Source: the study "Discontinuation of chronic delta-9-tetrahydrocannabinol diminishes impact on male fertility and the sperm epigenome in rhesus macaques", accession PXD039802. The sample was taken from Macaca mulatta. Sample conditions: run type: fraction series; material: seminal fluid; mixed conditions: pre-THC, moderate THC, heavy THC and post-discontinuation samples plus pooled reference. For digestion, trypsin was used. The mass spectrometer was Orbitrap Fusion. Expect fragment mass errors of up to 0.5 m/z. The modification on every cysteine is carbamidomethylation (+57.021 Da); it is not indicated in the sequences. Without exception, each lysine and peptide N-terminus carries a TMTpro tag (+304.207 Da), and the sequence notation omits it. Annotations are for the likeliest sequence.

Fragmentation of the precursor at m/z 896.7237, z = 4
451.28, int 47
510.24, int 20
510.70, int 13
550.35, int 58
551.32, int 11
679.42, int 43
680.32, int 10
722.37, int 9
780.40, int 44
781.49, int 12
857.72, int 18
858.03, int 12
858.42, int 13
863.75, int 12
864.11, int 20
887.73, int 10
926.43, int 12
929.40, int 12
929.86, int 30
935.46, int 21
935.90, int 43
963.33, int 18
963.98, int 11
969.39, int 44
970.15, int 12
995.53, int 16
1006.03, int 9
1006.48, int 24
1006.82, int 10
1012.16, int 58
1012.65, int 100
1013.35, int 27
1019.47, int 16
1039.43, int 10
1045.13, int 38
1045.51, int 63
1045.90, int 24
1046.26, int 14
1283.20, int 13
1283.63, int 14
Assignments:
| m/z | ion |
|---|---|
| 451.28 | y1 +K |
| 550.35 | y2 +V |
| 679.42 | y3 +E |
| 780.40 | y4 +T |
| 995.53 | y6 +SQ |
| 1283.63 | y18²⁺ |
| 1019.47 | b6 |
| 510.24 | b6²⁺ |
| 926.43 | b11²⁺ |
| 722.37 | b14³⁺ +VSQ |
| 863.75 | b18³⁺ |
| 935.46 | b20³⁺ +SQ |
| 969.39 | b21³⁺ +T |
| 1012.16 | b22³⁺ +E |
| 1045.51 | b23³⁺ +V |
| 551.32 | y2 13C |
| 680.32 | y3 13C |
| 781.49 | y4 13C |
Sequences that fit:
1) LHYGEN[+0.9840]GVQKDVSQSSSYSQTEVK, probability 0.80
Observed mass: 3582.866 Da